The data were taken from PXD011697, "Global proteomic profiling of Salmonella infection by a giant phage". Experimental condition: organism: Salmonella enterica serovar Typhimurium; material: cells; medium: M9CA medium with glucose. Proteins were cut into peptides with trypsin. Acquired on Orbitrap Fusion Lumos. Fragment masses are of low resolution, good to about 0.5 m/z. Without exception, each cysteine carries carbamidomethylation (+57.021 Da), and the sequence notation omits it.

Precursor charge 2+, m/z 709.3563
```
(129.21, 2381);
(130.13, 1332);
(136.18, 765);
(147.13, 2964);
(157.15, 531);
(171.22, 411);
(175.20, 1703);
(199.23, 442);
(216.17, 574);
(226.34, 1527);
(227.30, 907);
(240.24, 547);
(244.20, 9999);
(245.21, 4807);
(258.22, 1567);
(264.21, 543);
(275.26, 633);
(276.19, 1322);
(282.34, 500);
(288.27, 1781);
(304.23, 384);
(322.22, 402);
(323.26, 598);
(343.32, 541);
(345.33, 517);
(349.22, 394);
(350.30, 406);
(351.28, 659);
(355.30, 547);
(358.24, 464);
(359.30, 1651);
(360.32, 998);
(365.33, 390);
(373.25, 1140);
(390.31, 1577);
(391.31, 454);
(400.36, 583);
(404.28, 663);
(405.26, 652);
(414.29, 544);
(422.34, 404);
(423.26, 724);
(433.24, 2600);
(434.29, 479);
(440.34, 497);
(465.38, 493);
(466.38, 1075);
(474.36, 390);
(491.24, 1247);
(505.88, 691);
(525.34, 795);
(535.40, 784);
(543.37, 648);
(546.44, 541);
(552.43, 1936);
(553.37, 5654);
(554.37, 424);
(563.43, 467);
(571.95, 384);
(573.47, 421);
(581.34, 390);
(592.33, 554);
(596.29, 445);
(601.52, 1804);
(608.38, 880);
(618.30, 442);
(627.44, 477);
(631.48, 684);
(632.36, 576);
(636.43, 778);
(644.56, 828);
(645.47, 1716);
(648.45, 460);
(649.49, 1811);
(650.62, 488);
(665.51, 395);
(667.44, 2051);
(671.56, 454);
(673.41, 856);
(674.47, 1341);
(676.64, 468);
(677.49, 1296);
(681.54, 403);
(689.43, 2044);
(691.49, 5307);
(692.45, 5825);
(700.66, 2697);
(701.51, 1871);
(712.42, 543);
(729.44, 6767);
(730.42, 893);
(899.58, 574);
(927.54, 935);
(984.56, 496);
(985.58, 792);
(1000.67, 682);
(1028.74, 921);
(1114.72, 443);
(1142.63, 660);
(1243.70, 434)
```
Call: RFEPAQPTTNEK (99%)
Mods: none | Chemical formula: C61H96N18O21 | Monoisotopic mass: 1416.6997 Da | Backbone bonds with an ion: 9 of 11 | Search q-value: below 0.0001
Peak assignments: {"a1 or y1-H2O": 129.21, "y1": 147.13, "y2-H2O": 258.22, "y2": 276.19, "b2": 304.23, "y3-NH3": 373.25, "y3": 390.31, "y3 isotope": 391.31, "b3": 433.24, "b3 isotope": 434.29, "y4-NH3": 474.36, "y4": 491.24, "a5": 573.47, "y5": 592.33, "b5": 601.52, "y6": 689.43, "precursor-H2O++": 700.66, "b6-NH3": 712.42, "b6": 729.44, "b6 isotope": 730.42, "a8": 899.58, "b8": 927.54, "y9": 985.58, "b10": 1142.63}